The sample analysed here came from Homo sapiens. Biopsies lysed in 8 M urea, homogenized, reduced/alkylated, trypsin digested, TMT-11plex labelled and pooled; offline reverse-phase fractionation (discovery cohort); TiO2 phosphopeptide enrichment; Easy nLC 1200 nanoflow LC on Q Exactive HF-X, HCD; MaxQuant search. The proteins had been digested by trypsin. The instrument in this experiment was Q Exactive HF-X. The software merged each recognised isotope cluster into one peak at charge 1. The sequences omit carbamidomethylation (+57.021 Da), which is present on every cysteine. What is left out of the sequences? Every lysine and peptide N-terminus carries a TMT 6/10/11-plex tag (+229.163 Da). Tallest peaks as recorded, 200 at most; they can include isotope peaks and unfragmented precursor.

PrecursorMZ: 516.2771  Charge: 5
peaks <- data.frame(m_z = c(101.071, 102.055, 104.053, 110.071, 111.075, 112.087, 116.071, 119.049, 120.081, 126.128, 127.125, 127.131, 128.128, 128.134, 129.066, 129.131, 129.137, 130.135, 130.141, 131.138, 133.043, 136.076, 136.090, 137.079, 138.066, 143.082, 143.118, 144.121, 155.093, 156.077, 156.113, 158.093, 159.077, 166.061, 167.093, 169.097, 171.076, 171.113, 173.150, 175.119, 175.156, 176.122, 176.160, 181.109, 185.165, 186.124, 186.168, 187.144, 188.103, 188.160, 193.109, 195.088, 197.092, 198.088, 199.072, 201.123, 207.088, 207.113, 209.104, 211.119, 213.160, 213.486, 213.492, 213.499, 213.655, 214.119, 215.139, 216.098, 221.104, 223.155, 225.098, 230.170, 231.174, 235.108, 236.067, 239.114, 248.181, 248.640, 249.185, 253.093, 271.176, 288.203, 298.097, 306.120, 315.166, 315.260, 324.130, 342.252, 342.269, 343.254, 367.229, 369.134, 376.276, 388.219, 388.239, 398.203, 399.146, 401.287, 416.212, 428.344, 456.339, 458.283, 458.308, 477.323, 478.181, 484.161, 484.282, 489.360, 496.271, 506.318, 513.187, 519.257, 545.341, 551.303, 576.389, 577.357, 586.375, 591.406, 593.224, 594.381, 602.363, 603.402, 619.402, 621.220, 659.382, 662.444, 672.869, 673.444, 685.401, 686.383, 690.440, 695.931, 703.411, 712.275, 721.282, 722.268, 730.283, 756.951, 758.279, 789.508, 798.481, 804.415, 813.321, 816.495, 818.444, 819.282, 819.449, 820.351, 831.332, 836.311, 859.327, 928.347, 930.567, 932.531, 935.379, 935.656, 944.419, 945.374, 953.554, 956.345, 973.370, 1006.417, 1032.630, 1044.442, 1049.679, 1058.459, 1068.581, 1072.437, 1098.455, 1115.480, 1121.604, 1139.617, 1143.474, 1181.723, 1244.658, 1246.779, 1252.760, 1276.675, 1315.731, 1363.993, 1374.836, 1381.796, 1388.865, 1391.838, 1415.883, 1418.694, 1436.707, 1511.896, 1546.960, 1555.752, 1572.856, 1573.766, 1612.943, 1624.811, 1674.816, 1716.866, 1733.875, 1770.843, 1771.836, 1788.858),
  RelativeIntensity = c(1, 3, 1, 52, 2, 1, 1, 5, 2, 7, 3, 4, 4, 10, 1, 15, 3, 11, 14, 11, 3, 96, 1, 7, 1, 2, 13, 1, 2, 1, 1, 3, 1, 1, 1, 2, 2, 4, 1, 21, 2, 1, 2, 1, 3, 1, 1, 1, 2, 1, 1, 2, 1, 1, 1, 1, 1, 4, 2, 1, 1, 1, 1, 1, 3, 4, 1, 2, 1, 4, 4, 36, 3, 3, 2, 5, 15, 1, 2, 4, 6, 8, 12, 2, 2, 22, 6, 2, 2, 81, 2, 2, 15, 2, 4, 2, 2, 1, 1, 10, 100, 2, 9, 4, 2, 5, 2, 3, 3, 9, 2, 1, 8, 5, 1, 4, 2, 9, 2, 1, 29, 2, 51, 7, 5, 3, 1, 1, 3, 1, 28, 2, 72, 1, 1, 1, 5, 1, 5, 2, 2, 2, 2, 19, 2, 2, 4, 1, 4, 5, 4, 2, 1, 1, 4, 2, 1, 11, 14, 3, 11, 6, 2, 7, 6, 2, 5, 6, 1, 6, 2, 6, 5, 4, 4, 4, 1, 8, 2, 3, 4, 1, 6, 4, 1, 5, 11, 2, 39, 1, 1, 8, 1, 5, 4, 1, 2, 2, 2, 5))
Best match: LLYAVNTHCHADHITGSGLLR
Conf.: confident
PTMs: only the fixed ones
Mass error: +0.3 ppm
Backbone bonds with an ion: 20 of 20
Protein match: Persulfide dioxygenase ETHE1, mitochondrial (ETHE1, O95571)
Location: 72-92
Species: Homo sapiens
Precursor neutral mass: 2576.349 Da
Residues the ladder does not order: none
Peak labels: y1 175.119, y2 288.203, y3 401.287, y4 458.308, y5 545.341, y6 602.363, y7 703.411, y8 816.495, y9 953.554, y10 1068.581, y11 1139.617, y12 1276.675, y13 1436.707, y14 1573.766, y15 1674.816, y16 1788.858, b1 343.254, b2 456.339, b3 619.402, b4 690.440, b5 789.508, b12 1624.811, y1-NH3 158.093, y2-NH3 271.176, y2-NH3^2+ 136.090, y7-H2O 685.401, y7-NH3 686.383, y8-H2O 798.481, y11-H2O 1121.604, y13-H2O 1418.694, y14-H2O 1555.752, y16-H2O 1770.843, y16-NH3 1771.836, a1 315.260, a2 428.344, a3 591.406, a4 662.444, internal AV-CO 143.118, internal TG 159.077, internal AV 171.113, internal HA-CO 181.109, internal VN-CO 186.124, internal IT-CO 187.144, internal NT-CO 188.103, internal NT-H2O 198.088, internal YA-CO 207.113, internal HA 209.104, internal TH-CO 211.119, internal VN 214.119, internal IT 215.139, internal NT 216.098, internal TH-H2O 221.104, internal DH-CO 225.098, internal YA 235.108, internal TH 239.114, internal DH 253.093, internal HC 298.097, internal VNT 315.166, internal HAD 324.130, internal CHA 369.134, internal THC 399.146, internal CHAD 484.161, internal NTHC 513.187, imm. H 110.071, imm. R-NH3 112.087, imm. C(cam) 133.043, imm. Y 136.076, cleaved tag 230.170, tag reporter 126.128, tag reporter 127.125, tag reporter 127.131, tag reporter 128.128, tag reporter 128.134, tag reporter 129.131, tag reporter 129.137, tag reporter 130.135, tag reporter 130.141, tag reporter 131.138, imm. H isotope 111.075, imm. Y isotope 137.079, internal AV-CO isotope 144.121, y1 isotope 176.122, cleaved tag isotope 231.174